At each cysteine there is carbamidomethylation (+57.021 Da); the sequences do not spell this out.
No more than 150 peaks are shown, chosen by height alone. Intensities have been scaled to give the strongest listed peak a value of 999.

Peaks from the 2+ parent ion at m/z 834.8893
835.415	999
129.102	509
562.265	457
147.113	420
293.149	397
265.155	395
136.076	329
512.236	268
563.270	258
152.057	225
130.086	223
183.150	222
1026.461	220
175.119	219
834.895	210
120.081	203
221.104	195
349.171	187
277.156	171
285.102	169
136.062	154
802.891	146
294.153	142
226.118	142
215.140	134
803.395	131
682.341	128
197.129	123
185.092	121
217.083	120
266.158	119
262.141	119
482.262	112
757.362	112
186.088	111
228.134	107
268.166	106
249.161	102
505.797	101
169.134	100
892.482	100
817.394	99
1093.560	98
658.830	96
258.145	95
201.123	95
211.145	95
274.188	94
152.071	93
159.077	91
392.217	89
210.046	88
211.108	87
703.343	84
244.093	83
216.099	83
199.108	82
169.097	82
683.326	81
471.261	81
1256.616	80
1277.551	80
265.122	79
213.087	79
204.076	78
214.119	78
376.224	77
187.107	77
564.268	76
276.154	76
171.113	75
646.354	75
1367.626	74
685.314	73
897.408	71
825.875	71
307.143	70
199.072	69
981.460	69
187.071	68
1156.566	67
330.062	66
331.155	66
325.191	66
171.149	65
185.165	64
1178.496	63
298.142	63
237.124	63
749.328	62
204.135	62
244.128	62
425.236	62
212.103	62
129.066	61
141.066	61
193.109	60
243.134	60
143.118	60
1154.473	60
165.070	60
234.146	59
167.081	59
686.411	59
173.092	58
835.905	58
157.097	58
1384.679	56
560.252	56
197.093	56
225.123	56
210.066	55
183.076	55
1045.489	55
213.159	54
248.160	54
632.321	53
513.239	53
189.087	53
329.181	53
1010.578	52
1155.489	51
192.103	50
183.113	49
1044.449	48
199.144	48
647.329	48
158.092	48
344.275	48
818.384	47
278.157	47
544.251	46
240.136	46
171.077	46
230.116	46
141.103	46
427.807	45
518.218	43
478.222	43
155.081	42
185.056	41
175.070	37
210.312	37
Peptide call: HM[+15.9949]QYNSPLGIYSDK
Reliability: near certain
Elemental formula: C73H109N19O24S; Monoisotopic mass: 1667.7614 Da; Precursor error: +1.6 ppm; Cleavages seen: 10 of 13; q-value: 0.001; Source protein: PDZ and LIM domain protein Zasp (alp-1, G5EFL5); Residues: 140-153
Ion assignments:
y1 147.113
y2 262.141
y3 349.171
y4 512.236
y6 682.341
y8 892.482
y10 1093.560
y11 1256.616
y12 1384.679
b2 285.102
b9 1044.449
y1-18 129.102
y1-17 130.086
y2-18 244.128
y13-18(2+) 757.362
b2-64 221.104
b9-18 1026.461
p-64(2+) 802.891
p-18(2+) 825.875
p(2+) 834.895
int(PLG) 268.166
immonium Y 136.076
y4 iso1 513.239
p-64(2+) iso1 803.395

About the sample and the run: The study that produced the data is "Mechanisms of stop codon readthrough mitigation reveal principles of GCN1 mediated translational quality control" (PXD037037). The study's record names Caenorhabditis elegans and Homo sapiens. Peptides were produced with trypsin as the protease. MS/MS on Q Exactive HF, fragmentation by HCD.